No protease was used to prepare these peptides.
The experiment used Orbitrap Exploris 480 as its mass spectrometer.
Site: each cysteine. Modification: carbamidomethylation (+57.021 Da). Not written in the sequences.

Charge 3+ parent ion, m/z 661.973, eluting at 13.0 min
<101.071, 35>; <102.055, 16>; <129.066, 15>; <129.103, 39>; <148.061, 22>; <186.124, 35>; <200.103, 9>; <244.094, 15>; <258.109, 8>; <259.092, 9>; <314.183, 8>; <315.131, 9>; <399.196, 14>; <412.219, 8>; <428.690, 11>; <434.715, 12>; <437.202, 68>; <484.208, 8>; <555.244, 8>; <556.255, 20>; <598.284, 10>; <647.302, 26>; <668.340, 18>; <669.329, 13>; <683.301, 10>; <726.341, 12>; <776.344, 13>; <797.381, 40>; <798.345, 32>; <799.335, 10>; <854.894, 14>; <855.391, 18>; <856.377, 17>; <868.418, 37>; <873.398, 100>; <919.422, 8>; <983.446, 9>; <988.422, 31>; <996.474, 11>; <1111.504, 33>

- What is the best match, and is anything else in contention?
  GAGKPGAEEAQDPEGKGEQE - confident, 99%

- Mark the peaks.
  148.061 = y1+, 647.302 = y6+, 776.344 = y7+, 873.398 = y8+, 437.202 = y8++, 988.422 = y9+, 129.066 = b2+, 314.183 = b4+, 668.340 = b8+, 797.381 = b9+, 399.196 = b9++, 868.418 = b10+, 434.715 = b10++, 996.474 = b11+, 1111.504 = b12+, 556.255 = b12++, 854.894 = b18++, 258.109 = y2-H2O+, 259.092 = y2-NH3+, 855.391 = y8-H2O+, 856.377 = y8-NH3+, 428.690 = y8-NH3++, 919.422 = y18-H2O++, 101.071 = a2+, 186.124 = int. GK, 200.103 = int. AQ, 244.094 = int. QD, 315.131 = int. AQD, 412.219 = int. PEGK, 484.208 = int. PGAEE, 555.244 = int. PGAEEA, 598.284 = int. PEGKGE, 102.055 = Imm-E